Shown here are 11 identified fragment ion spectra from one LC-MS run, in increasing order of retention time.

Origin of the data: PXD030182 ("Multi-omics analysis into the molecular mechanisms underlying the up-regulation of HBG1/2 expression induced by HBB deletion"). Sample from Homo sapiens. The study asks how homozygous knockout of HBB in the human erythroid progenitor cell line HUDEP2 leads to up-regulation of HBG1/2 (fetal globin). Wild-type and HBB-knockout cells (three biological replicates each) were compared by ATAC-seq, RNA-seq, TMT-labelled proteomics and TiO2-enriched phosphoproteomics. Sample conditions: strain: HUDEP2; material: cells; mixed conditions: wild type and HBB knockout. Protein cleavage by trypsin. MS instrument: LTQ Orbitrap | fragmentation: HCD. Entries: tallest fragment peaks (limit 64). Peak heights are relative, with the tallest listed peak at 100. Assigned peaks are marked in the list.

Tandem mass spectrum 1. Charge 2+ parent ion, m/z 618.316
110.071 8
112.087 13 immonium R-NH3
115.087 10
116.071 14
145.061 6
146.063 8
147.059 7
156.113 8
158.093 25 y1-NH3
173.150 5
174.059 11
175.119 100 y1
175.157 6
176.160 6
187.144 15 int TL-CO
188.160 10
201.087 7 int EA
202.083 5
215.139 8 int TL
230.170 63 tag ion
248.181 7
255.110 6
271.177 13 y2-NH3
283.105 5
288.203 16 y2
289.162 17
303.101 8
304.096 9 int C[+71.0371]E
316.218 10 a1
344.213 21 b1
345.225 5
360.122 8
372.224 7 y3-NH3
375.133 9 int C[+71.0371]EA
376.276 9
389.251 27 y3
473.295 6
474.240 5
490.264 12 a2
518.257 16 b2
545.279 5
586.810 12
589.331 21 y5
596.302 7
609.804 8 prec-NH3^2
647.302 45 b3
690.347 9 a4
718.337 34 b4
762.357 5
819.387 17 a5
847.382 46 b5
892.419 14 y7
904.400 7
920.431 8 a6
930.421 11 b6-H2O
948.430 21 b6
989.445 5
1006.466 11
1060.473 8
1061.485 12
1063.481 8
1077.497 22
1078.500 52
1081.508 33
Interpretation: [+229.1629]-NC[+71.0371]EAETLR
Confidence: 90%

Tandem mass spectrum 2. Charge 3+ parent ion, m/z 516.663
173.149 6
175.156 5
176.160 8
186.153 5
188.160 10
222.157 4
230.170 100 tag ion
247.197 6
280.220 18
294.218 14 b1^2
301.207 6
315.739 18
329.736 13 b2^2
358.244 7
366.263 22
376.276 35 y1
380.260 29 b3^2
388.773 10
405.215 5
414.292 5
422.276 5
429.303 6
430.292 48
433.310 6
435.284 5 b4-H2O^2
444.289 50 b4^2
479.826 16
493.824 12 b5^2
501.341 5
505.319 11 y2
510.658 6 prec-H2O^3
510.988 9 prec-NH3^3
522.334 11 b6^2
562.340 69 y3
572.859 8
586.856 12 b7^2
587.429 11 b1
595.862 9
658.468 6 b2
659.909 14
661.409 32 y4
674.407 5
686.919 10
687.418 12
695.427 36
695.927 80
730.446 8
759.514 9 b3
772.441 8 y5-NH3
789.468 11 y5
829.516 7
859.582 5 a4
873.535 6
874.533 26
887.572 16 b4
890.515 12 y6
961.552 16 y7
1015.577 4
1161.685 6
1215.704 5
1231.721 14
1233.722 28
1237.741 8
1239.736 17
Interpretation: [TMT6plex]-K[TMT6plex]ATQVGEK[TMT6plex]
Confidence: 99%
Bond coverage: 7 of 7

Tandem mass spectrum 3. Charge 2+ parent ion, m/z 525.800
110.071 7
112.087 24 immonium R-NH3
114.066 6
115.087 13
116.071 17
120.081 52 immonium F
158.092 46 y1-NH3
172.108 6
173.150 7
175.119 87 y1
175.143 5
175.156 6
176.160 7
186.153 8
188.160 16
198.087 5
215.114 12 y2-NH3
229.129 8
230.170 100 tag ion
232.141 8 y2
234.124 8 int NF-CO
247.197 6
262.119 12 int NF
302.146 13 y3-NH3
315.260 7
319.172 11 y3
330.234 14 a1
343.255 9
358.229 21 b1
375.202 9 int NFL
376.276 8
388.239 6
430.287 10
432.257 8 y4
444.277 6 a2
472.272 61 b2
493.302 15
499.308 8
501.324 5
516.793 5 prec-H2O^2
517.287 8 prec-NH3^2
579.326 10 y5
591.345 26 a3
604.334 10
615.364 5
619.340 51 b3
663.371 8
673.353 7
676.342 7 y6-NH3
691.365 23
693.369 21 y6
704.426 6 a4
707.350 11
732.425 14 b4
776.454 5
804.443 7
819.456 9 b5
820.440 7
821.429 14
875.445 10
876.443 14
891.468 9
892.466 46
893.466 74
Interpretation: [TMT6plex]-QNFLSGR
Confidence: 99%
Bond coverage: 6 of 6

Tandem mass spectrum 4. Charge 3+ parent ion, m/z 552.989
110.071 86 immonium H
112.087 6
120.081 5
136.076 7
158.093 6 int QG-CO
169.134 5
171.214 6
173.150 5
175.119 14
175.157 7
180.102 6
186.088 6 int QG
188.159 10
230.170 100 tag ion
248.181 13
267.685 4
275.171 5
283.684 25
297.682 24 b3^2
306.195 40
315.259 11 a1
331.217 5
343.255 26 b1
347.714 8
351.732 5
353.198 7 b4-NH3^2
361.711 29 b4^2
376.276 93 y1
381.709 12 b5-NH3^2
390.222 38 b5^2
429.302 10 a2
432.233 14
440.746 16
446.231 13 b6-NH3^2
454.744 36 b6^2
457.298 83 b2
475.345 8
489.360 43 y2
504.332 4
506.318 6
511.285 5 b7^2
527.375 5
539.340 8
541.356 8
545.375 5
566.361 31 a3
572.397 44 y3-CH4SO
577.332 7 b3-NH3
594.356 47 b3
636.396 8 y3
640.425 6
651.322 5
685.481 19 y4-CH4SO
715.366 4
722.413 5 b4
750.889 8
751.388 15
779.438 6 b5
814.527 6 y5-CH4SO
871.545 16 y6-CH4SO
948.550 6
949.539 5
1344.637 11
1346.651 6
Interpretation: [TMT6plex]-LNHQGELM[Oxidation]LK[TMT6plex]
Confidence: 99%
Bond coverage: 9 of 9

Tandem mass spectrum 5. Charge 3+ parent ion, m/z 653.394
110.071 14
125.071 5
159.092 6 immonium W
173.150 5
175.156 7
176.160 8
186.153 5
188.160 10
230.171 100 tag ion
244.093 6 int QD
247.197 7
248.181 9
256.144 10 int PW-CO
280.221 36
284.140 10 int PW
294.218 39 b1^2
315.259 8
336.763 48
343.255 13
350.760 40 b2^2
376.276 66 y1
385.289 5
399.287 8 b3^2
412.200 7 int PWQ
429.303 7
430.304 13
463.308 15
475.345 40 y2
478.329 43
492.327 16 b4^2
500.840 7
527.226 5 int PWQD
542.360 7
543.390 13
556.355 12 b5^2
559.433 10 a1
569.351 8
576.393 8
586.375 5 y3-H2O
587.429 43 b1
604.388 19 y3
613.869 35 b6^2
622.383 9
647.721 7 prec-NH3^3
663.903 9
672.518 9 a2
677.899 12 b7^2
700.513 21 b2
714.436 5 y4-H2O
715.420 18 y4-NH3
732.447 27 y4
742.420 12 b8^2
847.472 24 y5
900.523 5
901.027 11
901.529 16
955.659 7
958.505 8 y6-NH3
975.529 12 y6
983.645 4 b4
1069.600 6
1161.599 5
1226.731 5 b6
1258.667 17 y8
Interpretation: [TMT6plex]-K[TMT6plex]LPWQDQEVK[TMT6plex]
Confidence: 99%
Bond coverage: 9 of 9

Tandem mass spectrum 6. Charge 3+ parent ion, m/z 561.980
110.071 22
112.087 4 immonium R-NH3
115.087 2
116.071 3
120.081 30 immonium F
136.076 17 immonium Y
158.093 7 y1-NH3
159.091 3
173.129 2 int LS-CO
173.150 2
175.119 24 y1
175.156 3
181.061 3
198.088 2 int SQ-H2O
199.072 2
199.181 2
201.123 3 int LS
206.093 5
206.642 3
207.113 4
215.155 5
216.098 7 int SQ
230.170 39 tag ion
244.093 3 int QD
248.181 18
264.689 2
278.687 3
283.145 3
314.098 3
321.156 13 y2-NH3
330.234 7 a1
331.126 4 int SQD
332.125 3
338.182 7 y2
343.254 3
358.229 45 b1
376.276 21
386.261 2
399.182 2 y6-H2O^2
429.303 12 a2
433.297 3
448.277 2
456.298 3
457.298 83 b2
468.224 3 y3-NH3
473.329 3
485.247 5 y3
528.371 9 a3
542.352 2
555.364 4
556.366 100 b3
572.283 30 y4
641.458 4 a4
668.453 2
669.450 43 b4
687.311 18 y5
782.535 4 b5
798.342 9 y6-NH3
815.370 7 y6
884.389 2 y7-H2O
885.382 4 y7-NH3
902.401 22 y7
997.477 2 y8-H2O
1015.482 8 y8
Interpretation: [TMT6plex]-QVVILSQDSFYR
Confidence: 99%
Bond coverage: 11 of 11

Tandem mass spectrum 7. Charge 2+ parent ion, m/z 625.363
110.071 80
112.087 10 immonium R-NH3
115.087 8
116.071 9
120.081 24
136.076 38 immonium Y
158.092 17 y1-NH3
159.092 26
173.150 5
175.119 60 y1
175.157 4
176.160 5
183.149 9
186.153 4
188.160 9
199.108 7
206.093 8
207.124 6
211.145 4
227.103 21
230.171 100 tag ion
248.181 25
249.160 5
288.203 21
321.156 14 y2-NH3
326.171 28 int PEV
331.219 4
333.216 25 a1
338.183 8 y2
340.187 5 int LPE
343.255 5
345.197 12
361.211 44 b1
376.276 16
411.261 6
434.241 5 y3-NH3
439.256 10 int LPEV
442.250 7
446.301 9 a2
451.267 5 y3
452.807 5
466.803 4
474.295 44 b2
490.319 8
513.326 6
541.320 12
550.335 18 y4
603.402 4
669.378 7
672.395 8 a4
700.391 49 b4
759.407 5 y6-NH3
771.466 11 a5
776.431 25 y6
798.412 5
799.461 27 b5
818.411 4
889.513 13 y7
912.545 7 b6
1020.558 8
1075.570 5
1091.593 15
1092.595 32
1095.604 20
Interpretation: [TMT6plex]-MLPEVLYR
Confidence: 99%
Bond coverage: 6 of 7

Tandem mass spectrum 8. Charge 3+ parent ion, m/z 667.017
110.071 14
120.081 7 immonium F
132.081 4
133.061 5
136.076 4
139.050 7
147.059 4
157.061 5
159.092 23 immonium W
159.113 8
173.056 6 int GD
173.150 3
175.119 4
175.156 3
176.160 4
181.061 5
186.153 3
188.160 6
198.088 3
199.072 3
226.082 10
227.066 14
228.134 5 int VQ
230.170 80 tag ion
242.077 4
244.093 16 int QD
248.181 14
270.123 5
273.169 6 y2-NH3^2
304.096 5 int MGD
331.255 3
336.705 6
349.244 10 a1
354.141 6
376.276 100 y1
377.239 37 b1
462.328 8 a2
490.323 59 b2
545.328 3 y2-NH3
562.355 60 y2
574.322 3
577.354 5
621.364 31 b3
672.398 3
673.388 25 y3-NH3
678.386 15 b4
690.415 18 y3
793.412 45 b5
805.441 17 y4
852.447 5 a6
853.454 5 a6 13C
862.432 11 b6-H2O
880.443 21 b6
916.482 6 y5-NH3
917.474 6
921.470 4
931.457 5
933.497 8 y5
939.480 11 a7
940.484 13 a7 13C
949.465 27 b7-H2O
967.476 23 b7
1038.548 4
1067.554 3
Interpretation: [TMT6plex]-FIMGDSSVQDQWK[TMT6plex]
Confidence: 99%
Bond coverage: 12 of 12

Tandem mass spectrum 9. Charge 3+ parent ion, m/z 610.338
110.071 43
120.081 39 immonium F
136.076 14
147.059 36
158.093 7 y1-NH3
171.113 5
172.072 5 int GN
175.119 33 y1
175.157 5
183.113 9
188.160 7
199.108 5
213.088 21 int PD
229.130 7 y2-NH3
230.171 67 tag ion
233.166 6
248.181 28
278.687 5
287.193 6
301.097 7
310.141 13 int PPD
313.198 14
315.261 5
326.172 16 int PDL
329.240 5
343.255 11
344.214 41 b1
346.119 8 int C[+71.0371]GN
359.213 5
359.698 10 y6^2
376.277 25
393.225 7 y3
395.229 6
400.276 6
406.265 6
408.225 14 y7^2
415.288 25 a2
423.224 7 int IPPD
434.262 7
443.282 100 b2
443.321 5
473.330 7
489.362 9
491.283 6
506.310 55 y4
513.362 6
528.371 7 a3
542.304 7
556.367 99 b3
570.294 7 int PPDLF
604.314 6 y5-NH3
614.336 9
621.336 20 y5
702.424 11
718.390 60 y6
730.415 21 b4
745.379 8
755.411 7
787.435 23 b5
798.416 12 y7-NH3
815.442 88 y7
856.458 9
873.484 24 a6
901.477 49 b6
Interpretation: [+229.1629]-NVLC[+71.0371]GNIPPDLFAR
Confidence: 90%

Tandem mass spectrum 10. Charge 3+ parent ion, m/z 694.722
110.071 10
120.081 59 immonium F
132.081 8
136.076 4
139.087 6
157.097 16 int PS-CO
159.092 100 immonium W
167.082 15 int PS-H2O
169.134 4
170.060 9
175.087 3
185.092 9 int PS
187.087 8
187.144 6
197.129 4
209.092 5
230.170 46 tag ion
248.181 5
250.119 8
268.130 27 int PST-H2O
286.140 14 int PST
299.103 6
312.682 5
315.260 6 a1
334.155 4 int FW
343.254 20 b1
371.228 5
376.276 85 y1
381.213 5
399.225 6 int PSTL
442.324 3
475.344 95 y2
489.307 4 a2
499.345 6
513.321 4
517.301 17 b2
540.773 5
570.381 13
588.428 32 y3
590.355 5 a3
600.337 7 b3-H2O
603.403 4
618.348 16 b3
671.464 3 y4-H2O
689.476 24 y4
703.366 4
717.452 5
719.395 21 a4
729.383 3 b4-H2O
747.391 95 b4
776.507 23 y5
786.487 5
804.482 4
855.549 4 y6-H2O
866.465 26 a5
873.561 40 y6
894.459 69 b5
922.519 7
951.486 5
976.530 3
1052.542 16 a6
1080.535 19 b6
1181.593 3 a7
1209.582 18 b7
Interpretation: [+229.1629]-LC[+71.0371]TEFWEPSTLVK[+229.1629]
Confidence: 90%

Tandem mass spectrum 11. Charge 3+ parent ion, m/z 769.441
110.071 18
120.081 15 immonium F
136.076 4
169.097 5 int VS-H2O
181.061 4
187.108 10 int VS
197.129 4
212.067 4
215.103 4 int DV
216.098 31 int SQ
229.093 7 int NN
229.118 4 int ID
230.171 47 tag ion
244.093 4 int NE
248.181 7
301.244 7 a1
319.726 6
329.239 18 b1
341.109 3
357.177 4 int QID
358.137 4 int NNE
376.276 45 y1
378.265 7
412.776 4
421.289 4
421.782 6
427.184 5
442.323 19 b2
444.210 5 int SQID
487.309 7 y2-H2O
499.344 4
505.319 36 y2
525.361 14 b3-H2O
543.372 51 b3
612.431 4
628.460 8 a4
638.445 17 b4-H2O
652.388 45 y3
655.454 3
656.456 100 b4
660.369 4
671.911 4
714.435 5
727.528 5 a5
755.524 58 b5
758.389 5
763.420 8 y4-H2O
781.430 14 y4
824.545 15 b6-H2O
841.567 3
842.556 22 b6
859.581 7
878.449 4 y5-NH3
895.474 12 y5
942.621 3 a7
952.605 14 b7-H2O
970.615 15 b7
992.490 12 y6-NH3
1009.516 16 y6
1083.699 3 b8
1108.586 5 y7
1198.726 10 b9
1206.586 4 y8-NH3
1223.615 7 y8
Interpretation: [TMT6plex]-VLTLVSQIDVNNEFEK[TMT6plex]
Confidence: 99%
Bond coverage: 15 of 15